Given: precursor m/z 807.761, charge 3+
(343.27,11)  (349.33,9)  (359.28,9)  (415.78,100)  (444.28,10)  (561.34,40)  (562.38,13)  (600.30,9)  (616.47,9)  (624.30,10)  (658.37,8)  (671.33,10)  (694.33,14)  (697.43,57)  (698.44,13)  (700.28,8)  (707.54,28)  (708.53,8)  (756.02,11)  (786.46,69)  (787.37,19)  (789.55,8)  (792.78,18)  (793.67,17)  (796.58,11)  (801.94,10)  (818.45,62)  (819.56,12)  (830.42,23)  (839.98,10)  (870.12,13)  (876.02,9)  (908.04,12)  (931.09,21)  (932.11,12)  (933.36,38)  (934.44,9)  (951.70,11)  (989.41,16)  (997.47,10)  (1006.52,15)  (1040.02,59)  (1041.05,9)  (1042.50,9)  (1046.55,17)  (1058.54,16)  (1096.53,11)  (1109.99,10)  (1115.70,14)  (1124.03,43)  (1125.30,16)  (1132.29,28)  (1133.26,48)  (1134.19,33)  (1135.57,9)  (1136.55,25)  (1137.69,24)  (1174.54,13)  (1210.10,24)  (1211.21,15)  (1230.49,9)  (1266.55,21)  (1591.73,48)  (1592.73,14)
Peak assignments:
ion	m/z
b1	343.27
y7++	415.78
b2	444.28
y5	561.34
y5 iso1	562.38
b9++	616.47
y11++	624.30
b4	671.33
y6-NH3	700.28
b5	786.46
b5 iso1	787.37
b12++	796.58
p-H2O+++	801.94
y14++	818.45
y7	830.42
y15++	876.02
b14++	931.09
y16++ or b6	933.36
y17++	989.41
y18++	1040.02
y9-NH3	1042.50
b7	1046.55
b17++	1058.54
b18++	1124.03
b8	1174.54
y11-NH3	1230.49
b12	1591.73
b12 iso1	1592.73
Candidate: (+229.16)-ITLNDFLQGMNDIRPSAMR (99%)
Mods: a TMT 6/10/11-plex tag on the N-terminus | Elemental formula: C101[13C]4H174N29[15N]O31S2 | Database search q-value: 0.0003 | Source protein: ATPase family gene 2 protein homolog A (Afg2a, Q3UMC0) | Species: Mus musculus | Measured neutral mass: 2420.261 Da | Order taken from the database: L3-N4, F6-L7, M10-D12, I13-R14, P15-A17

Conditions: The sample derives from Mus musculus. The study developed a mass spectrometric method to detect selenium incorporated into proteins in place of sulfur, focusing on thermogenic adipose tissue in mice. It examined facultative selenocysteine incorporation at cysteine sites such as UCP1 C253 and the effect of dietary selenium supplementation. The protease here was trypsin. Instrument = LTQ Orbitrap Velos; fragmentation = CID. Fragment m/z values are accurate only to about 0.5.